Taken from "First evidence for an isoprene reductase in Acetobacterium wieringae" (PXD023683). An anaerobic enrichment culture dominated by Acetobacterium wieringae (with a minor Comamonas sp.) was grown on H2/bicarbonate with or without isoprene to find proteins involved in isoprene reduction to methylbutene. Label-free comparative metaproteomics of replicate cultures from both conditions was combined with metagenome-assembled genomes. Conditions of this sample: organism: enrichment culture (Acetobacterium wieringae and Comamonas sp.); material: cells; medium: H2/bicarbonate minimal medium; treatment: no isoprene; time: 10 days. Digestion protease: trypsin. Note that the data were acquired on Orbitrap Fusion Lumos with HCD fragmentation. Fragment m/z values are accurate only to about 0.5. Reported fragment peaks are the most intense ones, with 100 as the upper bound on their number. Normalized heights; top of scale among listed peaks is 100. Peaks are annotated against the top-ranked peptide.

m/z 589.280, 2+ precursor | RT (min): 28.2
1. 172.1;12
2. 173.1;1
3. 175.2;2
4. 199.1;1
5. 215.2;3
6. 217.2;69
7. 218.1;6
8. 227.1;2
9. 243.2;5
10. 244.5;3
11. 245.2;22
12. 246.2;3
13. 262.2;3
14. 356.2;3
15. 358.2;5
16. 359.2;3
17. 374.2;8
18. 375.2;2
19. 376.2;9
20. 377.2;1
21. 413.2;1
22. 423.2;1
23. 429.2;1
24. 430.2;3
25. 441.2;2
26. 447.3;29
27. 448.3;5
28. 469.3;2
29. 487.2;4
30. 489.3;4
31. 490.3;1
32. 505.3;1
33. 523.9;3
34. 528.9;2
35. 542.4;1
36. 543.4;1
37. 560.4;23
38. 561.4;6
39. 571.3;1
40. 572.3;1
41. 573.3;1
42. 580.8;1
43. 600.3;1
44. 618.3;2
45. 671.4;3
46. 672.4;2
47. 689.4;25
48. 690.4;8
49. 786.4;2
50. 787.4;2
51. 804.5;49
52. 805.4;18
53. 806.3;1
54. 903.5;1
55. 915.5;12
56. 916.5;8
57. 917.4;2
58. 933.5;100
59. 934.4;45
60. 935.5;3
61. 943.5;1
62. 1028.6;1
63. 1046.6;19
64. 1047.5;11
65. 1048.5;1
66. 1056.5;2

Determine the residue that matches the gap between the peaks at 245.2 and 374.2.
Peak-to-peak difference 129.0; matches glutamate (E), residue mass 129.0.

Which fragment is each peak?
m/z 933.5: y8+
m/z 217.2: a2+
m/z 804.5: y7+
m/z 934.4: y8+ iso1
m/z 447.3: y4+
m/z 689.4: y6+
m/z 560.4: y5+
m/z 245.2: b2+
m/z 1046.6: y9+
m/z 805.4: y7+ iso1
m/z 915.5: y8-H2O+
m/z 1047.5: y9+ iso1
m/z 376.2: y3+
m/z 374.2: b3+
m/z 690.4: y6+ iso1
m/z 561.4: y5+ iso1
m/z 448.3: y4+ iso1
m/z 358.2: y3-H2O+
m/z 489.3: b4+
m/z 262.2: y2+
m/z 430.2: y4-NH3+
m/z 356.2: b3-H2O+
m/z 671.4: y6-H2O+
m/z 523.9: y9++
m/z 787.4: y7-NH3+
m/z 618.3: b5+
m/z 175.2: y1+
m/z 375.2: b3+ iso1
m/z 377.2: y3+ iso1
m/z 490.3: b4+ iso1

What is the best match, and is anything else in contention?
MLEDEIANSR
Est. probability: 99%

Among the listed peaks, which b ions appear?
b2, b3, b4 and b5.